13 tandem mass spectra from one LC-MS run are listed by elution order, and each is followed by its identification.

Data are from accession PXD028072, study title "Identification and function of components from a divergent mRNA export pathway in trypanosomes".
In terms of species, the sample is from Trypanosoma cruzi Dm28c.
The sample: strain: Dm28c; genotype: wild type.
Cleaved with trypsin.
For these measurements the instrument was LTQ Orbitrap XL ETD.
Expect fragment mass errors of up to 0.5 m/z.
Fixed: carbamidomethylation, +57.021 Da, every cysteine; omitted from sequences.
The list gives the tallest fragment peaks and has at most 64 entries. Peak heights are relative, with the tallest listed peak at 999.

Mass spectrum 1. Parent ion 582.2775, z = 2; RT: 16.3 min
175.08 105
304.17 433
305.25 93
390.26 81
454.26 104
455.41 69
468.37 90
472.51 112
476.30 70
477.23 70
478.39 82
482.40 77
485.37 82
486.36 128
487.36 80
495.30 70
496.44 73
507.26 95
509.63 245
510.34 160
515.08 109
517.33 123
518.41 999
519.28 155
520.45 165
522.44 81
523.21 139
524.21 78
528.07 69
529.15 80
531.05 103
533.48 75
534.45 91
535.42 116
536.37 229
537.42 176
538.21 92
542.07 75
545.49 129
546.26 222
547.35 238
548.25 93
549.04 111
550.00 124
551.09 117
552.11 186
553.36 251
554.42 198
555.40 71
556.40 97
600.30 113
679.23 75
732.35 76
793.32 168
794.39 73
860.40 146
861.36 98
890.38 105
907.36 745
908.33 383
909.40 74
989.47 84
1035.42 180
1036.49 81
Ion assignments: [(175.08, "y1"), (304.17, "y2"), (679.23, "y5"), (793.32, "y6"), (907.36, "y7"), (454.26, "y7++"), (1035.42, "y8"), (518.41, "y8++"), (485.37, "b4"), (600.30, "b5"), (860.40, "b7"), (989.47, "b8"), (495.30, "b8++"), (546.26, "y4-H2O"), (794.39, "y6 M+1"), (861.36, "b7 M+1"), (908.33, "y7 M+1"), (1036.49, "y8 M+1")]
Top candidate: KKNNDMEER
Certainty: 99%
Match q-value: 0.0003

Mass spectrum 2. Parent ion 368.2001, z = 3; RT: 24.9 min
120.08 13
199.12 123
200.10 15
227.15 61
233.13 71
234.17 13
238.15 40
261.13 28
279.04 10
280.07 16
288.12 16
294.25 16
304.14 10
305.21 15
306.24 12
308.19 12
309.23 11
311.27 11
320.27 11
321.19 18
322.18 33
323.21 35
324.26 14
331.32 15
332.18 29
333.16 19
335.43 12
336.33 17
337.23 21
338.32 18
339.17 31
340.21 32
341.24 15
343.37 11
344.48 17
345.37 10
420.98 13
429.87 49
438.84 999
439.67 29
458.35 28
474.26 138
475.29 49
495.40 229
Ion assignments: [(238.15, "y4++"), (438.84, "y8++"), (495.40, "y9++"), (227.15, "b2"), (199.12, "a2")]
Top candidate: LLGQTDGRDK
Certainty: 90%
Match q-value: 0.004

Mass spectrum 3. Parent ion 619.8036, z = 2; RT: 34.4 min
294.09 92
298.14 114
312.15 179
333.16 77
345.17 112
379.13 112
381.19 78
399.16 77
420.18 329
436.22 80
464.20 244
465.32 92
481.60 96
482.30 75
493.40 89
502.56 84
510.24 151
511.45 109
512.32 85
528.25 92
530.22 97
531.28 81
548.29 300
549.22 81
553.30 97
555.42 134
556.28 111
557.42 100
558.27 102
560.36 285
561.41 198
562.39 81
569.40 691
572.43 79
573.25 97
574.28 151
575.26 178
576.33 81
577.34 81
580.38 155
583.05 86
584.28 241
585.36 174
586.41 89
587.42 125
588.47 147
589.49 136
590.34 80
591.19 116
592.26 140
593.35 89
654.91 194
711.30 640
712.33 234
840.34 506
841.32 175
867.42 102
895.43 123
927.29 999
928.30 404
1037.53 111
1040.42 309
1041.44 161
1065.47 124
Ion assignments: [(333.16, "y3"), (420.18, "y4"), (548.29, "y5"), (711.30, "y6"), (840.34, "y7"), (927.29, "y8"), (464.20, "y8++"), (1040.42, "y9"), (569.40, "y10++"), (312.15, "b3"), (399.16, "b4"), (528.25, "b5"), (530.22, "y5-H2O"), (294.09, "b3-H2O"), (381.19, "b4-H2O"), (510.24, "b5-H2O"), (549.22, "y5 M+1"), (712.33, "y6 M+1"), (841.32, "y7 M+1"), (928.30, "y8 M+1"), (1041.44, "y9 M+1")]
Top candidate: TPLSEYQSGTR
Certainty: 99%
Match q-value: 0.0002

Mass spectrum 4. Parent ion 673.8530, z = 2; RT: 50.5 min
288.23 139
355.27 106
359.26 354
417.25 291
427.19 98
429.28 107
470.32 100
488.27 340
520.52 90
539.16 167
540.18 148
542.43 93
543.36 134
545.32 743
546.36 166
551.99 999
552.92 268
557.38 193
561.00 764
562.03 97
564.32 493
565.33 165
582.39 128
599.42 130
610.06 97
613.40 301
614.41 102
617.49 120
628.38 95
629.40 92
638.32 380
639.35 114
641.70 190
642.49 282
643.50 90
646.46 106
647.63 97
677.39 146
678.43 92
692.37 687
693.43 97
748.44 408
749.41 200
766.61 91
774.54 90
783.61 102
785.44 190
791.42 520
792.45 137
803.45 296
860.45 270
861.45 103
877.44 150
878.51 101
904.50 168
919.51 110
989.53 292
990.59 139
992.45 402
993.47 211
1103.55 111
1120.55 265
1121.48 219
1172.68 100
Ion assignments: [(288.23, "y2"), (417.25, "y3"), (564.32, "y4"), (677.39, "y5"), (748.44, "y6"), (877.44, "y7"), (992.45, "y8"), (1120.55, "y9"), (561.00, "y9++"), (617.49, "y10++"), (355.27, "b3"), (470.32, "b4"), (599.42, "b5"), (1172.68, "b10"), (860.45, "y7-NH3"), (1103.55, "y9-NH3"), (582.39, "b5-NH3"), (565.33, "y4 M+1"), (749.41, "y6 M+1"), (861.45, "y7-NH3 M+1"), (878.51, "y7 M+1"), (993.47, "y8 M+1"), (1121.48, "y9 M+1")]
Top candidate: LIQDEALM(+15.99)ELR
Certainty: 99%
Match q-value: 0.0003

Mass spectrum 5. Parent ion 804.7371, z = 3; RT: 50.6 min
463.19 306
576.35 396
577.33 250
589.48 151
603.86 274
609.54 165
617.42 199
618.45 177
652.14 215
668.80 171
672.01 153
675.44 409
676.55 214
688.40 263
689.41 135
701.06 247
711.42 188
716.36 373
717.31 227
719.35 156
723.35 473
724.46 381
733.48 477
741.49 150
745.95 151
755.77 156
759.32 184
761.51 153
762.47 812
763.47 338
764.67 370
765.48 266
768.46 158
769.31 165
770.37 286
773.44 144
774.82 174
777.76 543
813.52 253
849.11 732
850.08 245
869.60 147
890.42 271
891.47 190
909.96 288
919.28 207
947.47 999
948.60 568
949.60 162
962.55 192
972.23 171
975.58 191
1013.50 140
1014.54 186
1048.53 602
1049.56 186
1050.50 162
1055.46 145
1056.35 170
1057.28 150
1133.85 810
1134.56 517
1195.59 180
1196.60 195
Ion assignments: [(463.19, "y4"), (576.35, "y5"), (675.44, "y6"), (762.47, "y7"), (890.42, "y8"), (947.47, "y9"), (1048.53, "y10"), (1195.59, "y11"), (672.01, "y12++"), (764.67, "y14++"), (813.52, "y15++"), (849.11, "y16++"), (972.23, "y18++"), (716.36, "b6"), (1013.50, "b9"), (609.54, "b11++"), (733.48, "b13++"), (869.60, "b16++"), (975.58, "b18++"), (1055.46, "b19++"), (1133.85, "b21++"), (770.37, "b7-NH3"), (909.96, "b17-H2O++"), (688.40, "a6"), (676.55, "y6 M+1"), (717.31, "b6 M+1"), (763.47, "y7 M+1"), (891.47, "y8 M+1"), (948.60, "y9 M+1"), (1049.56, "y10 M+1")]
Top candidate: VKELM(+15.99)VAPEGM(+15.99)FTGQSVLCGVK
Certainty: 99%
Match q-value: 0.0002

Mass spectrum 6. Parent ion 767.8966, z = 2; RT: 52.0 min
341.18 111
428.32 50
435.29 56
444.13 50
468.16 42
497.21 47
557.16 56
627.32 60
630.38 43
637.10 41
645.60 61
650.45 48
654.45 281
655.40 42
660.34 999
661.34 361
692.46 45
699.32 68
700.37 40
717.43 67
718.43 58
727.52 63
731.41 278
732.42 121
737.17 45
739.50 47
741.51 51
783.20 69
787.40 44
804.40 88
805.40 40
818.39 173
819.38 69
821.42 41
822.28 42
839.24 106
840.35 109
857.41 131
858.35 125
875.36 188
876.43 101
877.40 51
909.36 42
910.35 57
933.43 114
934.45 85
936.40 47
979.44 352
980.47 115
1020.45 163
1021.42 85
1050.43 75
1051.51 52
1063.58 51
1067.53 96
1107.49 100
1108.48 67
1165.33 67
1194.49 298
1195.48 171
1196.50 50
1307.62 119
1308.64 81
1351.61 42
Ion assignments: [(435.29, "y3"), (660.34, "y5"), (731.41, "y6"), (818.39, "y7"), (933.43, "y8"), (1020.45, "y9"), (1107.49, "y10"), (1194.49, "y11"), (1307.62, "y12"), (654.45, "y12++"), (341.18, "b3"), (428.32, "b4"), (717.43, "b7"), (804.40, "b8"), (875.36, "b9"), (497.21, "b5-H2O"), (699.32, "b7-H2O"), (787.40, "b8-NH3"), (857.41, "b9-H2O"), (661.34, "y5 M+1"), (732.42, "y6 M+1"), (805.40, "b8 M+1"), (819.38, "y7 M+1"), (876.43, "b9 M+1"), (934.45, "y8 M+1"), (1021.42, "y9 M+1"), (1108.48, "y10 M+1"), (1195.48, "y11 M+1"), (1308.64, "y12 M+1")]
Top candidate: NIISSSDSAPQFLR
Certainty: 99%
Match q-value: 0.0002

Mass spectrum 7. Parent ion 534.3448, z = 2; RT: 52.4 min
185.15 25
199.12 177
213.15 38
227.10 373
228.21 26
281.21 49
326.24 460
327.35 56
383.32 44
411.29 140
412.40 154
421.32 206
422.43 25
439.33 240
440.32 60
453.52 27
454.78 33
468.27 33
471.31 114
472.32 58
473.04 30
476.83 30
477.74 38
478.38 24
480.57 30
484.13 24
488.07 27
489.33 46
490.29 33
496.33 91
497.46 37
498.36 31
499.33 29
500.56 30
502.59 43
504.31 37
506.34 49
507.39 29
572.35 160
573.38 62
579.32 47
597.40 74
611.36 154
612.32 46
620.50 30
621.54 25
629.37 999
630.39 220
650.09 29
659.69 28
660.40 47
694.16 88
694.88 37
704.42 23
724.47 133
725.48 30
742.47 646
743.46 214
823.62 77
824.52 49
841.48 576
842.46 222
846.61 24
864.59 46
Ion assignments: [(471.31, "y5"), (572.35, "y6"), (629.37, "y7"), (742.47, "y8"), (841.48, "y9"), (227.10, "b2"), (326.24, "b3"), (439.33, "b4"), (496.33, "b5"), (597.40, "b6"), (864.59, "b9"), (611.36, "y7-H2O"), (724.47, "y8-H2O"), (412.40, "y9-H2O++"), (421.32, "b4-H2O"), (478.38, "b5-H2O"), (579.32, "b6-H2O"), (846.61, "b9-H2O"), (199.12, "a2"), (411.29, "a4"), (422.43, "b4-H2O M+1"), (440.32, "b4 M+1"), (497.46, "b5 M+1"), (573.38, "y6 M+1"), (630.39, "y7 M+1"), (743.46, "y8 M+1"), (842.46, "y9 M+1")]
Top candidate: LLVIGTPGIGK
Certainty: 99%
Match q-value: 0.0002

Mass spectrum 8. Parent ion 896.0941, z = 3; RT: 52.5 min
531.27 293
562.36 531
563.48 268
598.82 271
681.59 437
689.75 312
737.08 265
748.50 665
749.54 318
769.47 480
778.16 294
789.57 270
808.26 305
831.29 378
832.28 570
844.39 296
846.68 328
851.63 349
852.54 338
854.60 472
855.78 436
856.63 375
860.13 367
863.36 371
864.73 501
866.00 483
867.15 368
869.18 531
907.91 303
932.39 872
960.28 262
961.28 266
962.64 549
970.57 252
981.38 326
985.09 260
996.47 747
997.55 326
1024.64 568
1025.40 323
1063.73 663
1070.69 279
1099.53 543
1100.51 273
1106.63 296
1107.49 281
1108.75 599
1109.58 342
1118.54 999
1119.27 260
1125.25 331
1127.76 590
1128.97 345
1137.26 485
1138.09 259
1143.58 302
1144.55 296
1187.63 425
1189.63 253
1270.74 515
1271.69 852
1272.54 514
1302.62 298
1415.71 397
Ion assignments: [(562.36, "y5"), (748.50, "y7"), (996.47, "y9"), (1143.58, "y10"), (1271.69, "y12"), (832.28, "y15++"), (981.38, "y18++"), (1108.75, "y21++"), (1137.26, "y22++"), (854.60, "b9"), (1187.63, "b12"), (1302.62, "b13"), (1415.71, "b14"), (737.08, "b15++"), (1106.63, "b22++"), (1270.74, "b25++"), (961.28, "b19-H2O++"), (1024.64, "b11 or y19++"), (749.54, "y7 M+1"), (997.55, "y9 M+1"), (1272.54, "y12 M+1")]
Top candidate: ALTQGPASQGLYDLGAM(+15.99)TM(+15.99)GESSIQK
Certainty: 90%
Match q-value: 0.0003

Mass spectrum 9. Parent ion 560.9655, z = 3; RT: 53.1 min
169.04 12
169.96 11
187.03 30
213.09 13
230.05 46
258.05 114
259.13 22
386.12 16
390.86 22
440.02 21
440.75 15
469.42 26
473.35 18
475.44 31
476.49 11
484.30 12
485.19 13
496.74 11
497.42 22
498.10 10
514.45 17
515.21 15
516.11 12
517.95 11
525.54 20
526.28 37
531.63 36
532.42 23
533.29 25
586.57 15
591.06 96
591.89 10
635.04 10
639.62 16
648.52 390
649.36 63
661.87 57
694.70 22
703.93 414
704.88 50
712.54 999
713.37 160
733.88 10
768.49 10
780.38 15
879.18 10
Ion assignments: [(390.86, "y7++"), (591.06, "y11++"), (648.52, "y12++"), (712.54, "y13++"), (475.44, "y13+++"), (258.05, "b2"), (230.05, "a2")]
Top candidate: AWQDSTLVGHIANLR
Certainty: 99%
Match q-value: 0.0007

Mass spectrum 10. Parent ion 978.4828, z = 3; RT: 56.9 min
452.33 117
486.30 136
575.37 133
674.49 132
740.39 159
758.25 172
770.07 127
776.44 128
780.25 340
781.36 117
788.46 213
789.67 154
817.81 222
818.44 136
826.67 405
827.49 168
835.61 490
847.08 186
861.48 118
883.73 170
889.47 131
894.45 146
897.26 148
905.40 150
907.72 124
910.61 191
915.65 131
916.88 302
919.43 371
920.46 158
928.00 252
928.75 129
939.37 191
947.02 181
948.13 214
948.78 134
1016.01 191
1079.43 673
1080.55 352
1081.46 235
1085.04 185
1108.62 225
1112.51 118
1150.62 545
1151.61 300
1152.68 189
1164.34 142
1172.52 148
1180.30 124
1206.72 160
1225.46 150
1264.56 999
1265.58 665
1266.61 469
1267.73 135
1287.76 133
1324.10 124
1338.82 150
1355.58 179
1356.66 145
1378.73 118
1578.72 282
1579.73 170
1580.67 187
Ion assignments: [(575.37, "y5"), (674.49, "y6"), (788.46, "y7"), (919.43, "y8"), (1079.43, "y9"), (1150.62, "y10"), (1264.56, "y11"), (1578.72, "y14"), (1016.01, "y18++"), (1324.10, "y24++"), (916.88, "y25+++"), (1355.58, "b13"), (835.61, "b16++"), (928.00, "b18++"), (1180.30, "b22++"), (1206.72, "y22-H2O++"), (758.25, "b8-H2O"), (770.07, "b15-H2O++"), (826.67, "b16-H2O++"), (920.46, "y8 M+1"), (1080.55, "y9 M+1"), (1151.61, "y10 M+1"), (1265.58, "y11 M+1"), (1356.66, "b13 M+1"), (1579.73, "y14 M+1")]
Top candidate: EGTDTSQGKPQLISNINACMNVVDTIK
Certainty: 99%
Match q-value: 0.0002

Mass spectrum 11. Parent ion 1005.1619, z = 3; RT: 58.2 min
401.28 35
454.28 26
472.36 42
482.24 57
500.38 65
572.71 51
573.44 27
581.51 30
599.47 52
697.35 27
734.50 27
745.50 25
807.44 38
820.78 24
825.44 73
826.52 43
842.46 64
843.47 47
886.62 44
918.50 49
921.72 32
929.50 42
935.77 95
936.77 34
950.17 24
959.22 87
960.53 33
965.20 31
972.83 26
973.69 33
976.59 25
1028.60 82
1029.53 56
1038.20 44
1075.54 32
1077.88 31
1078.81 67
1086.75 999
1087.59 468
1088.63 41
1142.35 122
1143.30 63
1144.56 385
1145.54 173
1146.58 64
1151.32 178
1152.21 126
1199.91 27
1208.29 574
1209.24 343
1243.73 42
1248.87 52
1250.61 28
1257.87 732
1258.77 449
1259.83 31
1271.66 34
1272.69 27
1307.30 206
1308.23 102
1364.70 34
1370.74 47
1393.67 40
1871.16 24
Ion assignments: [(573.44, "y5"), (918.50, "y9"), (1144.56, "y11"), (1243.73, "y12"), (959.22, "y17++"), (1038.20, "y19++"), (1086.75, "y20++"), (1151.32, "y21++"), (1208.29, "y22++"), (1257.87, "y23++"), (1307.30, "y24++"), (401.28, "b4"), (500.38, "b5"), (599.47, "b6"), (842.46, "b8"), (935.77, "b17++"), (1142.35, "y21-H2O++"), (482.24, "b5-H2O"), (581.51, "b6-H2O"), (825.44, "b8-NH3"), (472.36, "a5"), (826.52, "b8-NH3 M+1"), (1145.54, "y11 M+1")]
Top candidate: ATDLVVNEPGTFEIHFVPECGGAAQVQK
Certainty: 90%
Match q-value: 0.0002

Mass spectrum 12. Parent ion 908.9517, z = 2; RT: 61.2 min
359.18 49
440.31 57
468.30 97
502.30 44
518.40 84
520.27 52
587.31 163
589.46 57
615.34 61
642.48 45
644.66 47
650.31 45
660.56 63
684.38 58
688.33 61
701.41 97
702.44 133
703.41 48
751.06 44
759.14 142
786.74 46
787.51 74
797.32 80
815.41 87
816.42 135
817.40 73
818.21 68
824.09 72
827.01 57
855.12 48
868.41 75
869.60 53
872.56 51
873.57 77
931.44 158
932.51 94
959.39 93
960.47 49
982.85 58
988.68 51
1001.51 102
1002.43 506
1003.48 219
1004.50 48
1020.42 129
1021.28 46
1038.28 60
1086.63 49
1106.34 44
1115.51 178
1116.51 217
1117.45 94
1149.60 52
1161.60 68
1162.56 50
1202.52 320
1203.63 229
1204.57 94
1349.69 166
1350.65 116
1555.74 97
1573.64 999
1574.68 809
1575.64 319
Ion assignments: [(359.18, "y3"), (701.41, "y6"), (816.42, "y7"), (931.44, "y8"), (1002.43, "y9"), (1115.51, "y10"), (1202.52, "y11"), (1349.69, "y12"), (468.30, "b4"), (615.34, "b5"), (702.44, "b6"), (815.41, "b7"), (1001.51, "b9"), (1116.51, "b10"), (1573.64, "b14"), (797.32, "b7-H2O"), (868.41, "b8-H2O"), (1555.74, "b14-H2O"), (440.31, "a4"), (587.31, "a5"), (703.41, "b6 M+1"), (817.40, "y7 M+1"), (869.60, "b8-H2O M+1"), (932.51, "y8 M+1"), (1003.48, "y9 M+1"), (1117.45, "b10 M+1"), (1203.63, "y11 M+1"), (1350.65, "y12 M+1"), (1574.68, "b14 M+1")]
Top candidate: (-17.03)-QKDIFSLADDTQIDPK
Certainty: 99%
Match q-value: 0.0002

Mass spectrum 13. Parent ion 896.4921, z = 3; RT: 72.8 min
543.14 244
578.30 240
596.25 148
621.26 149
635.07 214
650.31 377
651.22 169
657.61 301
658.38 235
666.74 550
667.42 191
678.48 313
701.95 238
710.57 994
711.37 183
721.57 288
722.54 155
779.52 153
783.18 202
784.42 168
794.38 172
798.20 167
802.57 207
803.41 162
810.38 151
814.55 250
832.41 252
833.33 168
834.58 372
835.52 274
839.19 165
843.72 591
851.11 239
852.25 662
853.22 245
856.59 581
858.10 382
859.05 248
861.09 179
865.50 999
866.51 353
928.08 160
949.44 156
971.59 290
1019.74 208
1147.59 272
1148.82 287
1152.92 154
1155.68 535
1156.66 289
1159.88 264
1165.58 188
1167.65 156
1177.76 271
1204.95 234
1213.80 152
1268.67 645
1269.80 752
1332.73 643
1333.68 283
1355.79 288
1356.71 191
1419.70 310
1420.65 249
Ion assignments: [(650.31, "y6"), (834.58, "y8"), (949.44, "y9"), (1332.73, "y13"), (666.74, "y13++"), (1419.70, "y14"), (710.57, "y14++"), (802.57, "y16++"), (1177.76, "y23++"), (971.59, "b9"), (1155.68, "b11"), (1268.67, "b12"), (1355.79, "b13"), (678.48, "b13++"), (1019.74, "b20++"), (1147.59, "y11-NH3"), (861.09, "b17-H2O++"), (651.22, "y6 M+1"), (1156.66, "b11 M+1"), (1333.68, "y13 M+1"), (1356.71, "b13 M+1"), (1420.65, "y14 M+1")]
Top candidate: YVAPVNTIILAISPANTDLATSSSLR
Certainty: 90%
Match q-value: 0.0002